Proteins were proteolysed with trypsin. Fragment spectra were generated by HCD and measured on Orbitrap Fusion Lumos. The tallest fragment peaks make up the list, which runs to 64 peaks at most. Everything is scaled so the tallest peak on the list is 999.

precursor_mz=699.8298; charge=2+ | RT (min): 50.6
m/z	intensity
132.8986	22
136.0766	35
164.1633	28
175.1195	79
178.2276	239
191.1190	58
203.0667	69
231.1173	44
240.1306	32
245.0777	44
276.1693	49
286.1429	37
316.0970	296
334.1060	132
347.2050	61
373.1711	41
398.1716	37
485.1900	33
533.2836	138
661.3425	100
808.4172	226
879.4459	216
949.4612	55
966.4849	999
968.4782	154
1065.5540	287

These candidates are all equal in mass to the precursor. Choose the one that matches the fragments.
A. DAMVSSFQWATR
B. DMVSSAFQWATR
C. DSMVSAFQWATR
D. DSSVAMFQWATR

DSMVSAFQWATR, labeled C. Number of matched b and y ions: 6 for A, 8 for B, 11 for C and 7 for D.

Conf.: 99%
Assignments: 175.1195 y1; 203.0667 b2; 231.1173 int MV; 276.1693 y2; 316.0970 b3-H2O; 334.1060 b3; 347.2050 y3; 533.2836 y4; 661.3425 y5; 808.4172 y6; 879.4459 y7; 949.4612 y8-NH3; 966.4849 y8; 1065.5540 y9